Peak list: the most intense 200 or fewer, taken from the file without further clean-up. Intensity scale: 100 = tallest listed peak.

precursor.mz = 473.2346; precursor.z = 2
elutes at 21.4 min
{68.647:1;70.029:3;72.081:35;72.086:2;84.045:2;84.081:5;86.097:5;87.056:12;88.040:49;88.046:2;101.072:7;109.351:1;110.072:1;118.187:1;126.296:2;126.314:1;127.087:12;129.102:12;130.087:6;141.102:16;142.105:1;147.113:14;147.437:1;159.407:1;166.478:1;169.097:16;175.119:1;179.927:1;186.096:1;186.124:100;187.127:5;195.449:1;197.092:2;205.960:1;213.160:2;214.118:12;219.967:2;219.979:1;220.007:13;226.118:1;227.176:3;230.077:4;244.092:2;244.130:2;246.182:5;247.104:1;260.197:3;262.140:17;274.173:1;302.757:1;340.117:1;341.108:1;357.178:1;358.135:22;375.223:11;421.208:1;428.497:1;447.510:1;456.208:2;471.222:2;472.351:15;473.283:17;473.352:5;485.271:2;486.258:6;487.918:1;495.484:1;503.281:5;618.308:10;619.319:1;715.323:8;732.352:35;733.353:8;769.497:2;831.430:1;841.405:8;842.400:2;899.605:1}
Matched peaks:
mz,ion
147.113,y1
262.140,y2
375.223,y3
503.281,y4
618.308,y5
732.352,y6
214.118,b2
129.102,y1-H2O
130.087,y1-NH3
244.130,y2-H2O
485.271,y4-H2O
486.258,y4-NH3
715.323,y6-NH3
197.092,b2-NH3
87.056,a1
186.124,a2
230.077,internal ND
244.092,internal DQ
357.178,internal DQI
358.135,internal NDQ
471.222,internal NDQI
72.081,imm. V
84.045,imm. Q-NH3
84.081,imm. K-NH3
86.097,imm. L/I
88.040,imm. D
101.072,imm. Q
187.127,a2 13C
733.353,y6 13C
Interpretation: NVNDQIDK
Estimated probability: 0.99
Lower-ranked matches: n/a
Formula: C38H64N12O16
Explained intensity: 71%

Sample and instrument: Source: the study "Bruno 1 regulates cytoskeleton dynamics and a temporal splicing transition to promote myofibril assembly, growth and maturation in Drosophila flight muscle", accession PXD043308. Sample from Drosophila melanogaster. Dissected flight muscle (30 flies per sample) processed with iST kit (trypsin); peptides separated on 25 cm C18 nanoLC column, 100 min gradient; Q Exactive HF, data-dependent top-10 acquisition, label-free. Sample details: material: flight muscle. Protease used: trypsin. The mass spectrometer used was Q Exactive HF, with HCD as the fragmentation method.